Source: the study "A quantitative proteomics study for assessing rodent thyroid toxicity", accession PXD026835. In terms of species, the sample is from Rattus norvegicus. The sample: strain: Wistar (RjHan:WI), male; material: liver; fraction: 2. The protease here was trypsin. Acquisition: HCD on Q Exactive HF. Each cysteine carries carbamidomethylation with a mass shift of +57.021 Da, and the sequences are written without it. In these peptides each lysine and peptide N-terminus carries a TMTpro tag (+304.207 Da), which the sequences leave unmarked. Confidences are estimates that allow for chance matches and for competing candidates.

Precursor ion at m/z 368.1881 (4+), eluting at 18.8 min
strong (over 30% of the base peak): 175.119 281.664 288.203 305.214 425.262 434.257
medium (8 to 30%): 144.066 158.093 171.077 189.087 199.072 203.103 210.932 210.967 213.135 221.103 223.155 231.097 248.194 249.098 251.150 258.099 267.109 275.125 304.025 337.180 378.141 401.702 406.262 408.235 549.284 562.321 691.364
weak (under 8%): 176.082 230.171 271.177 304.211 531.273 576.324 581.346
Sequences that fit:
* EDTEEHHLR (near certain, 99%)
Calculated mass: 1468.7231 Da | Mass error: +0.1 ppm | Bonds covered: 7 of 8 | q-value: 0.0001 | Neutral mass: 1468.723 Da
Interpreted peaks: 158.093 y1-NH3, 175.119 y1, 203.103 int. TE-CO, 213.135 y3^2+, 223.155 int. HL-CO, 231.097 int. TE, 249.098 int. EH-H2O, 251.150 int. HL, 267.109 int. EH, 271.177 y2-NH3, 275.125 int. HH, 281.664 y4^2+, 288.203 y2, 305.214 cleaved tag, 337.180 y5-H2O^2+, 401.702 y6-H2O^2+, 406.262 a1, 408.235 y3-NH3, 425.262 y3, 434.257 b1, 531.273 b2-H2O, 549.284 b2, 562.321 y4, 691.364 y5